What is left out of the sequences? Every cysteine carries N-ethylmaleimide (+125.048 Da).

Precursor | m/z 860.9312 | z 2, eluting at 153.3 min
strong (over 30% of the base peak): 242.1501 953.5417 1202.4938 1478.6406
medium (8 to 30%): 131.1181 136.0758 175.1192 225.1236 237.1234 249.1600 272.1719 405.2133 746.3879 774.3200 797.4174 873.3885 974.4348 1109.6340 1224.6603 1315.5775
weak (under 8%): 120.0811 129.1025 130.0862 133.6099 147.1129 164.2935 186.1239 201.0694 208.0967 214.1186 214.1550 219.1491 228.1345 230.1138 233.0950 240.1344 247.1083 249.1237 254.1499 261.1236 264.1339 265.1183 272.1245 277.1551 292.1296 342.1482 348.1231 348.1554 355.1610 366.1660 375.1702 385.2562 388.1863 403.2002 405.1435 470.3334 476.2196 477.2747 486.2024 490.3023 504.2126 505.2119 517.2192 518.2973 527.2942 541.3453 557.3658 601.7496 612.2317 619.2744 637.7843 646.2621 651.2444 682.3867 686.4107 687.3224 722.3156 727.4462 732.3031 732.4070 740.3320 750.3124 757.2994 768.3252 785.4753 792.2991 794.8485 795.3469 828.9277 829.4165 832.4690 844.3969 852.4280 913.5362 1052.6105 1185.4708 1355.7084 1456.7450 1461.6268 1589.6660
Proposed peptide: TYTMDGVPESVGVIPR
Confidence: high
Modifications: none
Cleavages seen: 11 of 15
Protein: Protein claret segregational (ncd, P20480)
Residues: 441-456
Order not fixed by the main ion series: T1-Y2, P8-E9, S10-V11, G12-V13
Ions assigned: 136.0758 is immonium Y, 175.1192 is y1, 237.1234 is a2, 247.1083 is b2-H2O, 254.1499 is int GVP, 265.1183 is b2, 272.1245 is int DGV, 272.1719 is y2, 348.1231 is int TMD, 348.1554 is b3-H2O, 366.1660 is b3, 385.2562 is y3, 405.1435 is int TMDG, 477.2747 is y9++, 518.2973 is y10-NH3++, 541.3453 is y5, 612.2317 is b5, 651.2444 is b6-H2O, 727.4462 is y7, 740.3320 is a7, 750.3124 is b7-H2O, 768.3252 is b7, 953.5417 is y9, 1052.6105 is y10, 1109.6340 is y11, 1224.6603 is y12, 1355.7084 is y13, 1456.7450 is y14
Another precursor seems to contribute: LQYLCTVQENCR (2+), giving 242.1501 is b2, 405.2133 is b3, 517.2192 is y3, 646.2621 is y4, 774.3200 is y5, 873.3885 is y6, 974.4348 is y7, 1202.4938 is y8, 1315.5775 is y9, 1478.6406 is y10

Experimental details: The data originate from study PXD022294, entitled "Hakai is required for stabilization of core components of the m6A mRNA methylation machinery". Biological source: Drosophila melanogaster. Recorded for this sample: strain: S2R+; material: cells; genotype: control knockdown (lacZ dsRNA). The protease used was trypsin. Fragment spectra were generated by HCD and measured on Q Exactive Plus.